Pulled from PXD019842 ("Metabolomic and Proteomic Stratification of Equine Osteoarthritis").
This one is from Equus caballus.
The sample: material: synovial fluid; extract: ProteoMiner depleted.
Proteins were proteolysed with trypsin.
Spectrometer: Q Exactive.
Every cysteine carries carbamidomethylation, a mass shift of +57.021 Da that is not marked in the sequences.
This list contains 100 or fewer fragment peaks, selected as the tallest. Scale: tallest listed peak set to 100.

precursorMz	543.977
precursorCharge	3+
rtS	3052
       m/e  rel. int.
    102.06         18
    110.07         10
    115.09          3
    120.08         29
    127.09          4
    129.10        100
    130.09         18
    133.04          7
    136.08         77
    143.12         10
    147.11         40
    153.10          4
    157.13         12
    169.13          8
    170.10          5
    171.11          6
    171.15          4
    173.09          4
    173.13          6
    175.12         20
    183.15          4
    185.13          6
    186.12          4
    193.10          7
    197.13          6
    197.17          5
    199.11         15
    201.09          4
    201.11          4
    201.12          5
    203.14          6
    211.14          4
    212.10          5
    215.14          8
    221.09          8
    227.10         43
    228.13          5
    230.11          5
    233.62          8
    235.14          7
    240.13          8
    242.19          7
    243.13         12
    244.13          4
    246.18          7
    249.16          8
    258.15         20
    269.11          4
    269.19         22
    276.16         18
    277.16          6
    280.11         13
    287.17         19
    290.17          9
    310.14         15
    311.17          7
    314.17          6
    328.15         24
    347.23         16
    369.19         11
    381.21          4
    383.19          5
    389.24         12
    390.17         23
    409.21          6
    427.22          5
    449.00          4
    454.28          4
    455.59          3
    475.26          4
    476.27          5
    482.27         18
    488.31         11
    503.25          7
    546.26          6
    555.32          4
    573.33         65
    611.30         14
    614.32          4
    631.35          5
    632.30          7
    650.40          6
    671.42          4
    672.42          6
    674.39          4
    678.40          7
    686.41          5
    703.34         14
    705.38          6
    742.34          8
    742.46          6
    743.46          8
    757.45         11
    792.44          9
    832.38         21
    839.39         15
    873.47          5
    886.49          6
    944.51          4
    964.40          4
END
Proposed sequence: LKPEYLEALPETVK (firm)
Mods: none
Molecular formula: C76H124N16O23
Monoisotopic mass: 1628.9025 Da
Intensity explained: 45%
Protein's organism: Equus caballus
Order not fixed by the main ion series: L1-K2, P3-Y5
Assignments: y1-H2O+ (129.10); Imm-Y (136.08); y5+ (573.33); y1+ (147.11); PET internal (328.15); PEY internal (390.17); y5++ (287.17); Imm-E (102.06); y1-NH3+ (130.09); y3+ (347.23); PET-H2O internal (310.14); PEYLEA internal (703.34); y7+ (757.45); PEYLE internal (632.30); PEYL internal (503.25); b2+ (242.19); y2+ (246.18); LEA internal (314.17); y8+ (886.49); b5+ (631.35); y6+ (686.41); PETV internal (427.22); y4+ (476.27); b7+ (873.47); y5-H2O+ (555.32); b5-NH3+ (614.32); b8+ (944.51)